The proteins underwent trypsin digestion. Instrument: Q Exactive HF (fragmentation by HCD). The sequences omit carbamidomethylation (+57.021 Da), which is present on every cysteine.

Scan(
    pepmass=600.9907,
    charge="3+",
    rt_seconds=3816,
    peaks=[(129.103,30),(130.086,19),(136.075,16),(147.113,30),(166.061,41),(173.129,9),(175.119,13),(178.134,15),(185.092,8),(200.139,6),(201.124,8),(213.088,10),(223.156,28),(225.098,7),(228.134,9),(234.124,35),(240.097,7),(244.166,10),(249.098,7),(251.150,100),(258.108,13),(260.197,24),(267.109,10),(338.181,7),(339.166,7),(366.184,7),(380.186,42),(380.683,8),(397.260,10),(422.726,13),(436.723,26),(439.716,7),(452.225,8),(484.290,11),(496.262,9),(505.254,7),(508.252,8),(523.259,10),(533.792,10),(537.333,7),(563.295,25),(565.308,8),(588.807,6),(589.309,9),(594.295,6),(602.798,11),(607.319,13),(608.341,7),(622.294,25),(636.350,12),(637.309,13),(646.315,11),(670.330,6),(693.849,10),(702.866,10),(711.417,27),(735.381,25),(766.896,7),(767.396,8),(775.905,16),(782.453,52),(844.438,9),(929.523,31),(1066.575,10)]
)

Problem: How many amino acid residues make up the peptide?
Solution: 16 residues long.

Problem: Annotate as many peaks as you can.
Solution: 147.113 y1 +K; 260.197 y2 +L; 397.260 y3 +H; 484.290 y4 +S; 711.417 y7 +GGL; 782.453 y8 +A; 929.523 y9 +F; 1066.575 y10 +H; 533.792 y10(2+); 775.905 y14(2+); 844.438 y15(2+) +H; 563.295 y15(3+); 251.150 b2 +LH; 508.252 b4 +EQ; 607.319 b5 +V; 735.381 b6 +Q; 436.723 b7(2+) +H; 602.798 b11(2+); 129.103 y1-H2O; 130.086 y1-NH3; 766.896 y14-H2O(2+); 767.396 y14-NH3(2+); 589.309 b5-H2O; 693.849 b13-H2O(2+); 223.156 a2; 173.129 int LS-CO; 200.139 int QV-CO; 201.124 int LS; 225.098 int SH; 228.134 int QV; 240.097 int EQ-H2O; 249.098 int HE-H2O; 258.108 int EQ; 267.109 int HE; 338.181 int LSH

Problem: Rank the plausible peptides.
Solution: LHEQVQHFAGGLSHLK
P(correct): 0.99
Could also be: none